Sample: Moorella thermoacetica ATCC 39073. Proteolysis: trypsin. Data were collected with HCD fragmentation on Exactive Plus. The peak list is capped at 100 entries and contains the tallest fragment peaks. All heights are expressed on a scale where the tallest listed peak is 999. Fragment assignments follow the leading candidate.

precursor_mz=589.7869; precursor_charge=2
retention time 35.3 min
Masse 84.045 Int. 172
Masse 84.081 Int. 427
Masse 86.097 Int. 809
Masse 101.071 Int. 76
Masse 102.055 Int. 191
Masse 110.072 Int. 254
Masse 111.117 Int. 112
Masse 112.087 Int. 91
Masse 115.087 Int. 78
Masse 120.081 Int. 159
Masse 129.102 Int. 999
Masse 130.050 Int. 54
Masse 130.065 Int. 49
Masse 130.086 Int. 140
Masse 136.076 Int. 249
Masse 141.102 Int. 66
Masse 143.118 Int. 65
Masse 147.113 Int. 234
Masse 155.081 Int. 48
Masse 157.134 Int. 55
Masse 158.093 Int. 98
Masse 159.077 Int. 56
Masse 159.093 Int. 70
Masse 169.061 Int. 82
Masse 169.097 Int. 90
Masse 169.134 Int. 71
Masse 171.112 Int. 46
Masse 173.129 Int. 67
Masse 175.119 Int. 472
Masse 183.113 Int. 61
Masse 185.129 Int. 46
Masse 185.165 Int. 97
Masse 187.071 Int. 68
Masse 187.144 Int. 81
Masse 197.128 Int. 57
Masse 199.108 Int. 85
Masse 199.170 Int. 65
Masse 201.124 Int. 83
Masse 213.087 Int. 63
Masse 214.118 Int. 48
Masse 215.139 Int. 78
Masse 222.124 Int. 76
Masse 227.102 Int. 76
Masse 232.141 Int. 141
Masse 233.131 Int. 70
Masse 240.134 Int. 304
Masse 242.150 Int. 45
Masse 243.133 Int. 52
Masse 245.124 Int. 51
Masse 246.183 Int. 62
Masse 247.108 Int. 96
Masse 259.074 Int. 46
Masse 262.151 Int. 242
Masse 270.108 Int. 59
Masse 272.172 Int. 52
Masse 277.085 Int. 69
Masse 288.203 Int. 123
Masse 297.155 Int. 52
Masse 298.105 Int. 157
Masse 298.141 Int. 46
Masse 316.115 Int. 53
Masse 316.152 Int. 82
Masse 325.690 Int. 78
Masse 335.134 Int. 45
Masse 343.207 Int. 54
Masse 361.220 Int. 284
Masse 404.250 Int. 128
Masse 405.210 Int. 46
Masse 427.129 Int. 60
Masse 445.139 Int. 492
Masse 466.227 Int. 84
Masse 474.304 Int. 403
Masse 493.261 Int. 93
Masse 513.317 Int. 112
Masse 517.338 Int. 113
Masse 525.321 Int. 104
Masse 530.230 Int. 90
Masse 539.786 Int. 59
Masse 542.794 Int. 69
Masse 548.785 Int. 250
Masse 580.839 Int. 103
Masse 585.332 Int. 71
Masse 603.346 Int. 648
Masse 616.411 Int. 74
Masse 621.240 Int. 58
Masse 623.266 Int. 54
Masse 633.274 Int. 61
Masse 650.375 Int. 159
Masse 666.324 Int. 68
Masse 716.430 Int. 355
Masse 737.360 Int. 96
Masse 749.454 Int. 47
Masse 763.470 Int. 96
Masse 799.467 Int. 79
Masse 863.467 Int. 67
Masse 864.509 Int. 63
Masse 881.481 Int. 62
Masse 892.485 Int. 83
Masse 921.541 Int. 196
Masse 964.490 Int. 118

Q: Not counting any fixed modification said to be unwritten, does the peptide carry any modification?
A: Yes, the peptide carries oxidation on M4.

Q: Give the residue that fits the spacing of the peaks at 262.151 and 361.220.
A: Gap of 99.069 observed, consistent with residue mass 99.068 for valine (V).

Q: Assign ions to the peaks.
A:
86.097 imm(L/I)
603.346 y5
445.139 b4-H2O
175.119 y1
474.304 y4
716.430 y6
361.220 y3
262.151 y2
102.055 a1
84.045 imm(E-H2O)
298.105 b3-H2O
158.093 y1-NH3
112.087 imm(R-NH3)
169.061 b2-H2O
799.467 y7-CH4SO
585.332 y5-H2O
187.071 b2
863.467 y7
159.077 a2
343.207 y3-H2O
316.115 b3
245.124 y2-NH3

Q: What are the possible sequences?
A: EGEM[+15.9949]IEIVSR (confidence 0.99)

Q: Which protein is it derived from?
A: NADP(+)-dependent formate dehydrogenase subunit alpha (fdhA, P77908), residues 833 to 842; it is shared, with other genes numbering 1.

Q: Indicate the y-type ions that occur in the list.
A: y1, y2, y3, y4, y5, y6 and y7.

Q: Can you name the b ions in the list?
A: b2 and b3.

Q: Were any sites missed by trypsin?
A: Zero.